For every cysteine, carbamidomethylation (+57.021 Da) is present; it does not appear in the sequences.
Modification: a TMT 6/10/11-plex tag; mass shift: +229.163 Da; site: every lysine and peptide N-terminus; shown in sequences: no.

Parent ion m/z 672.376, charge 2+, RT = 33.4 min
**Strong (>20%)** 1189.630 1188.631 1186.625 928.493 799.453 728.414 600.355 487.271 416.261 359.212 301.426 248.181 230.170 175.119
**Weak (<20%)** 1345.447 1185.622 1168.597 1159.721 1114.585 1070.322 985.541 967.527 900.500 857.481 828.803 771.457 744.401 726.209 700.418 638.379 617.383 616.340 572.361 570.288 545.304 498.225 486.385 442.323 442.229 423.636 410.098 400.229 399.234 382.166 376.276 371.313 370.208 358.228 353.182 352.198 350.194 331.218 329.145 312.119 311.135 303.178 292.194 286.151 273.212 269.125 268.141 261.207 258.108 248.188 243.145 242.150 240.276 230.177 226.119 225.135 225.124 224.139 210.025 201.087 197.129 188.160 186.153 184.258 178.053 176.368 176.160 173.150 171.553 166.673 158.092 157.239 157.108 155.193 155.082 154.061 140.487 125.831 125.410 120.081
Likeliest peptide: EQLQAEIQR (firm)
Chemical formula: C54[13C]4H99N16[15N]O19 | Theoretical neutral mass: 1342.7408 Da | Protein: Janus kinase and microtubule-interacting protein 3 (Jakmip3, Q5DTN8) | Observed mass: 1342.737 Da
Peak labels: 175.119 = y1 | 303.178 = y2 | 416.261 = y3 | 545.304 = y4 | 616.340 = y5 | 744.401 = y6 | 857.481 = y7 | 985.541 = y8 | 359.212 = b1 | 487.271 = b2 | 600.355 = b3 | 728.414 = b4 | 799.453 = b5 | 928.493 = b6 | 157.108 = y1-H2O | 158.092 = y1-NH3 | 286.151 = y2-NH3 | 399.234 = y3-NH3 | 967.527 = y8-H2O | 331.218 = a1 | 572.361 = a3 | 700.418 = a4 | 771.457 = a5 | 900.500 = a6 | 201.087 = internal AE | 242.150 = internal QL | 311.135 = internal QAE-H2O | 329.145 = internal QAE | 370.208 = internal QLQ | 442.229 = internal LQAE | 230.170 = tag ion

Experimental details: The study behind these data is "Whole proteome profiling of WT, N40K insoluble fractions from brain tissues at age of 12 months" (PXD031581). Organism: Mus musculus. Hippocampus extracted with RIPA; insoluble pellet in 8 M urea/2% SDS, in-gel digestion, TMT labeling, basic pH RP-HPLC into 80 fractions, 2.5 h C18 nanoLC gradient, Q Exactive HF data-dependent MS/MS. The sample: run type: fraction series; material: hippocampus; time: 12 months of age; extract: RIPA-insoluble fraction (8 M urea, 2% SDS); tmt mix: wild type and N40K transgenic; fraction: 25. The enzyme used for digestion was trypsin. The fragmentation method was HCD, and the measurements were made on Q Exactive HF.